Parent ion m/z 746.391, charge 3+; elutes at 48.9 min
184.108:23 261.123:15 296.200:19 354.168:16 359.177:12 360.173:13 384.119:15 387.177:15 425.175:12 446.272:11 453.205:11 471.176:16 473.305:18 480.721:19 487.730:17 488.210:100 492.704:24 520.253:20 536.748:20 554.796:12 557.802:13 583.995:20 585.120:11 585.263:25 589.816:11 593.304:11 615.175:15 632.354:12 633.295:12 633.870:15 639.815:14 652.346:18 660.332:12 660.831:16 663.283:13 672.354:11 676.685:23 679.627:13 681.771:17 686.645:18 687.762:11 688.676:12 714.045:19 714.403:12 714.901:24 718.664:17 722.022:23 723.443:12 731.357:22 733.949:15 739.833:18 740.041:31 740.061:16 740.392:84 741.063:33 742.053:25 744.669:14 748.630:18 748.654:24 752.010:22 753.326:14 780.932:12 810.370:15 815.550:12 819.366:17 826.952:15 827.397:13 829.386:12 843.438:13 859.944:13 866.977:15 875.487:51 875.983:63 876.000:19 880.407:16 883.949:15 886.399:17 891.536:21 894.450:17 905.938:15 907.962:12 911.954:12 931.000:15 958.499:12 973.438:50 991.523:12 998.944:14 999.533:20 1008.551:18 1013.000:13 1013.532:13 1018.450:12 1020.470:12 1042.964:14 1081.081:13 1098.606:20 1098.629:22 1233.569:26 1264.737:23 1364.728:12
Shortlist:
  PNFEPPQYPYIPAHITKPK [0.99]
Modifications: none; Theoretical neutral mass: 2236.1681 Da; Bond coverage: 11 of 18; Protein match: Cleavage and polyadenylation specificity factor subunit 5 (NUDT21, O43809); Protein positions: 151-169; Observed mass: 2236.151 Da; Order not fixed by the main ion series: P6-Q7, P9-Y10, P12-A13, H14-I15, T16-K19
Peak annotations: a2 (184.11) | b3 (359.18) | y8²⁺ (446.27) | b4-NH3 (471.18) | y4 (473.31) | b4 (488.21) | b5 (585.26) | y18³⁺ (714.05) | y12²⁺ (714.40) | y6 (723.44) | p-H2O³⁺ (740.39) | b7 (810.37) | y14²⁺ (826.95) | y15-NH3²⁺ (866.98) | y15²⁺ (875.49) | y15²⁺ isotope (875.98) | y8 (891.54) | y16-H2O²⁺ (931.00) | b8 (973.44) | y17²⁺ (1013.53) | b10 (1233.57) | y11 (1264.74)

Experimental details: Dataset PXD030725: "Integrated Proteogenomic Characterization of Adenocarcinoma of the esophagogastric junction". The sample was taken from Homo sapiens. Sample details: material: esophagogastric junction tissue. The peptides result from digestion with trypsin. The experiment used autoflex as its mass spectrometer.